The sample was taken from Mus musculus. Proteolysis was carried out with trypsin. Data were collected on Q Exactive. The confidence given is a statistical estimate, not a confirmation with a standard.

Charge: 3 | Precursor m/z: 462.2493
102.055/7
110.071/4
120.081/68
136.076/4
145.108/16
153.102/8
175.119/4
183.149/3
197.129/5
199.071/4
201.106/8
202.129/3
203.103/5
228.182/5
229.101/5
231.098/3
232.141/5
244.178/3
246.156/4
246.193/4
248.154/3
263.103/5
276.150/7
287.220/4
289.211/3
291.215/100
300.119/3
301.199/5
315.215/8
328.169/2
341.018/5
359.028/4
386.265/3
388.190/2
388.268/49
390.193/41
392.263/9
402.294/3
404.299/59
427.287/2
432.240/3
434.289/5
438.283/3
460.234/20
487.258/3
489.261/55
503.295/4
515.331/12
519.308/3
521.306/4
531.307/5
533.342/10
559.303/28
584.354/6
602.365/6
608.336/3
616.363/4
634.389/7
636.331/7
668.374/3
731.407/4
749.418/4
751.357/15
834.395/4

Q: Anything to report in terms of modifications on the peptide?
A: Yes. Modification(s): an iTRAQ 4-plex tag on the N-terminus and an iTRAQ 4-plex tag on K9.

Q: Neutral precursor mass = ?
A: In daltons, 1383.726, from (m/z − 1.00728) × 3.

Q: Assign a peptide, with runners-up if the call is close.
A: {"[+144.1021]-MNVFDTELK[+144.1021]": 0.99}

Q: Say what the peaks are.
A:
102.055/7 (imm. E)
110.071/4 (?)
120.081/68 (imm. F)
136.076/4 (?)
145.108/16 (tag ion)
153.102/8 (?)
175.119/4 (?)
183.149/3 (?)
197.129/5 (?)
199.071/4 (?)
201.106/8 (?)
202.129/3 (?)
203.103/5 (int(TE-CO))
228.182/5 (?)
229.101/5 (?)
231.098/3 (int(TE))
232.141/5 (?)
244.178/3 (?)
246.156/4 (?)
246.193/4 (?)
248.154/3 (a1)
263.103/5 (int(FD))
276.150/7 (b1)
287.220/4 (?)
289.211/3 (?)
291.215/100 (y1)
300.119/3 (?)
301.199/5 (?)
315.215/8 (?)
328.169/2 (?)
341.018/5 (?)
359.028/4 (?)
386.265/3 (?)
388.190/2 (?)
388.268/49 (?)
390.193/41 (b2)
392.263/9 (?)
402.294/3 (?)
404.299/59 (y2)
427.287/2 (?)
432.240/3 (?)
434.289/5 (?)
438.283/3 (?)
460.234/20 (?)
487.258/3 (?)
489.261/55 (b3)
503.295/4 (?)
515.331/12 (y3-H2O)
519.308/3 (?)
521.306/4 (?)
531.307/5 (?)
533.342/10 (y3)
559.303/28 (?)
584.354/6 (?)
602.365/6 (?)
608.336/3 (a4)
616.363/4 (?)
634.389/7 (y4)
636.331/7 (b4)
668.374/3 (?)
731.407/4 (y5-H2O)
749.418/4 (y5)
751.357/15 (b5)
834.395/4 (b6-H2O)

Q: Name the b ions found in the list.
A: b1, b2, b3, b4 and b5.